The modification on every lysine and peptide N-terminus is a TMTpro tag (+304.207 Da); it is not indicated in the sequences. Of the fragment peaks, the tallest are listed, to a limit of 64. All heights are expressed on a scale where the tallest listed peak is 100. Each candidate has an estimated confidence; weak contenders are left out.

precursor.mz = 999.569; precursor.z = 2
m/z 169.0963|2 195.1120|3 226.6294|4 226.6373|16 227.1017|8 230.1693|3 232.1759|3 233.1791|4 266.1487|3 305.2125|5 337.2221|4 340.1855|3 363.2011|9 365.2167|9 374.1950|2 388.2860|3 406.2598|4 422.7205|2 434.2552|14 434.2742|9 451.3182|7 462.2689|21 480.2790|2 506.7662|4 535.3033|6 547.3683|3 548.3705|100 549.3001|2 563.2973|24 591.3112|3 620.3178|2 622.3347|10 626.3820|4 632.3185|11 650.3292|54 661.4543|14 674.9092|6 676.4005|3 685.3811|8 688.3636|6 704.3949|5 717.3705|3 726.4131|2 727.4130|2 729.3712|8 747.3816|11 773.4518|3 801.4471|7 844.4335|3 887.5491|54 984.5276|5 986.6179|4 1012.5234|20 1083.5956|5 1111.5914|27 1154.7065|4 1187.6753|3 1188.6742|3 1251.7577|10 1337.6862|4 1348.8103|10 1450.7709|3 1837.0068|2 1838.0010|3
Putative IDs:
1) EESPPPAVPEIPK | 0.99
Backbone bonds with an ion: 10 of 12; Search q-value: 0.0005; Species: Mus musculus; Observed mass: 1997.123 Da; Order not fixed by the main ion series: P6-A7, P9-E10
Ions assigned:
169.0963  internal-PA
195.1120  internal-PP
227.1017  internal-PE
266.1487  internal-PPA
305.2125  whole tag
340.1855  internal-PEI
363.2011  internal-PPPA
365.2167  internal-PPAV
406.2598  a1
434.2552  b1
451.3182  y1
462.2689  internal-PPPAV
535.3033  a2
548.3705  y2
563.2973  b2
591.3112  internal-PPAVPE
622.3347  a3
626.3820  y9^2+
632.3185  b3-18
650.3292  b3
661.4543  y3
674.9092  y10^2+
729.3712  b4-18
747.3816  b4
844.4335  b5
887.5491  y5
984.5276  a7
986.6179  y6
1012.5234  b7
1083.5956  a8
1111.5914  b8
1154.7065  y8
1251.7577  y9
1337.6862  b10
1348.8103  y10
1450.7709  b11

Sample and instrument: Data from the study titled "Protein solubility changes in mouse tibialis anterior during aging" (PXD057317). Derived from Mus musculus. The sample: material: tibialis anterior muscle; fraction: 54. Proteins were cut into peptides with trypsin. MS/MS on Orbitrap Exploris 480, fragmentation by HCD.